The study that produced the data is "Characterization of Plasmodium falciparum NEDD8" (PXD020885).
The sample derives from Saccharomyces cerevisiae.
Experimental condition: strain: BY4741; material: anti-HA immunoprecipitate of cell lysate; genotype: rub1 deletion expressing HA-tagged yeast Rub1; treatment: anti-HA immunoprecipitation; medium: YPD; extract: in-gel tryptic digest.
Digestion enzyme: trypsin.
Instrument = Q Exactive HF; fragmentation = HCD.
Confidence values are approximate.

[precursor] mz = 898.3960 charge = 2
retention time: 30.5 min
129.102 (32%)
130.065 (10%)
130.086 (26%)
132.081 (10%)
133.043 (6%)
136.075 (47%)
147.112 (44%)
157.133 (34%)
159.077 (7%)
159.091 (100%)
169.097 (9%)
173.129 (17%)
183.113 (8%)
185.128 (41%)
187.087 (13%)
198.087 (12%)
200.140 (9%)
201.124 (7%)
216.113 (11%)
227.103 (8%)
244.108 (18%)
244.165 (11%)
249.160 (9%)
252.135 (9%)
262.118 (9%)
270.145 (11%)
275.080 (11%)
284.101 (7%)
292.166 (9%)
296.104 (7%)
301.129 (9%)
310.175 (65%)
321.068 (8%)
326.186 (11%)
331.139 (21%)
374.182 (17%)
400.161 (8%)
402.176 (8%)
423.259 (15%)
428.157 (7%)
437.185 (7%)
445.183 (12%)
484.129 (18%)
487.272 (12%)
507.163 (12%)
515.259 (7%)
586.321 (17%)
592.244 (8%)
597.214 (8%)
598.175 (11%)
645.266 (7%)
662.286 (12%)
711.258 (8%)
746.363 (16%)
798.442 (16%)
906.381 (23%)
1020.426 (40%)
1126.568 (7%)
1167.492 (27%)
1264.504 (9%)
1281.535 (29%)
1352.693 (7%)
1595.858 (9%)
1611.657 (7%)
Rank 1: IASGWNFNC(cam)C(cam)YIYK [0.90]
PTMs: carbamidomethylation on C9 and carbamidomethylation on C10
Mass error: -4.6 ppm
Share of listed intensity explained: 71%
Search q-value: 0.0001
From protein: SCF-associated factor 1 (SAF1, P38352)
Organism: Saccharomyces cerevisiae
Measured neutral mass: 1794.777 Da
Fragment matches: 129.102 [y1-H2O]; 130.086 [y1-NH3]; 133.043 [Imm-C(cam)]; 136.075 [Imm-Y]; 147.112 [y1]; 157.133 [a2]; 159.077 [int(AS)]; 159.091 [Imm-W]; 185.128 [b2]; 216.113 [int(GW-CO)]; 244.108 [int(GW)]; 244.165 [a3]; 262.118 [int(NF)]; 275.080 [int(NC(cam))]; 292.166 [y2-H2O]; 301.129 [int(WN)]; 310.175 [y2]; 321.068 [int(C(cam)C(cam))]; 331.139 [int(SGW)]; 402.176 [int(ASGW)]; 423.259 [y3]; 437.185 [int(C(cam)YI)]; 445.183 [int(SGWN)]; 484.129 [int(C(cam)C(cam)Y)]; 515.259 [b5]; 586.321 [y4]; 597.214 [int(C(cam)C(cam)YI)]; 598.175 [int(NC(cam)C(cam)Y)]; 906.381 [y6]; 1020.426 [y7]; 1167.492 [y8]; 1264.504 [y9-NH3]; 1281.535 [y9]; 1611.657 [y12]